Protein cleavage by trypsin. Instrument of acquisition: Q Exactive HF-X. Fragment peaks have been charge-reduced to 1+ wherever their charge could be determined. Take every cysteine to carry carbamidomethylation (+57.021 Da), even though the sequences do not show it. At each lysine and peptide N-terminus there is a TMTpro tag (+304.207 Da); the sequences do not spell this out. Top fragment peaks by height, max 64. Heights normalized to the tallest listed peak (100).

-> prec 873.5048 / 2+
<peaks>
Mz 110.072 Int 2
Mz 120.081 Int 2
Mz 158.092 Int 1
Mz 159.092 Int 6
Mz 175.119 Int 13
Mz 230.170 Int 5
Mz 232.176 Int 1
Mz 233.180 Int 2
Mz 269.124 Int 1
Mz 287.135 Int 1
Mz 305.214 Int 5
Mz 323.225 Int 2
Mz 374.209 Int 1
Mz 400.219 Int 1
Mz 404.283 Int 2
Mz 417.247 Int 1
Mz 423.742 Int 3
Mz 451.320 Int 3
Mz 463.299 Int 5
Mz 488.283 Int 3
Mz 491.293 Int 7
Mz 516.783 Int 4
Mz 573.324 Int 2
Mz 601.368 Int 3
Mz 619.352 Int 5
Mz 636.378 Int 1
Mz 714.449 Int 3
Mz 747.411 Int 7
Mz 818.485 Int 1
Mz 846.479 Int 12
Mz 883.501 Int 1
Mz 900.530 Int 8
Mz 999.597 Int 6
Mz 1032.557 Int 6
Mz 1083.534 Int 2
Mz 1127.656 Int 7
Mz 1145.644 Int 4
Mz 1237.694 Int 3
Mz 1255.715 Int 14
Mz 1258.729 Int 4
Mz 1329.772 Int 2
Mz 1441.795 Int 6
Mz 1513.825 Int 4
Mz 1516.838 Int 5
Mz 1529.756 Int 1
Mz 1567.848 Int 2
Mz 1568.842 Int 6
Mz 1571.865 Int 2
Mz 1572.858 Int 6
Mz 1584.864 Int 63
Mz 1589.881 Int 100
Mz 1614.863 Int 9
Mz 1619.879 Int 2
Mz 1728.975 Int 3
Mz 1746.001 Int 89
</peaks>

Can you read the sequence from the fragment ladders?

The precursor is at m/z 873.5048, its charge is 2+, and its neutral mass is 1744.995 Da.

Series: y; read from: C-terminus; start: water plus a proton (19.018):
y1 175.119: +156.101 = R
y3 417.247: +242.128 = tentatively E + L/I, order unknown
y4 488.283: +71.036 = A
y5 601.368: +113.085 = L/I
y6 714.449: +113.081 = L/I
y7 900.530: +186.081 = W
y8 999.597: +99.067 = V
y9 1127.656: +128.059 = Q
y10 1255.715: +128.059 = Q
Gap between the last y ion and the whole peptide (MH+): 490.29 = W with the terminal +304.21

b ladder, read from the N-terminal end, beginning with a proton (1.007):
b1 491.293: +490.286 = W with the terminal +304.21
b2 619.352: +128.059 = Q
b3 747.411: +128.059 = Q
b4 846.479: +99.068 = V
b5 1032.557: +186.078 = W
b6 1145.644: +113.087 = L/I
b7 1258.729: +113.085 = L/I
b8 1329.772: +71.043 = A
Going from the last b ion to the whole peptide (MH+ minus water): 398.22 = a gap, left open

Combined: WQQVWLLA[242.128 Da]R. These steps give only the mass of each gap. I and L are not distinguished.

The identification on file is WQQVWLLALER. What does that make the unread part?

- LE: calculated 242.127, observed 242.128
Calculated mass 1744.995 Da; observed 1744.995 Da.

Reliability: confident, 99%
Interpreted peaks:
- y1-NH3, 158.09
- immonium W, 159.09
- y1, 175.12
- y2-NH3, 287.14
- cleaved tag, 305.21
- y3-NH3, 400.22
- y3, 417.25
- a1, 463.30
- y4, 488.28
- b1, 491.29
- y5, 601.37
- b2, 619.35
- y6, 714.45
- b3, 747.41
- a4, 818.49
- b4, 846.48
- y7-NH3, 883.50
- y7, 900.53
- y8, 999.60
- b5, 1032.56
- y9, 1127.66
- b6, 1145.64
- y10-H2O, 1237.69
- y10, 1255.72
- b7, 1258.73
- b8, 1329.77
- precursor, 1746.00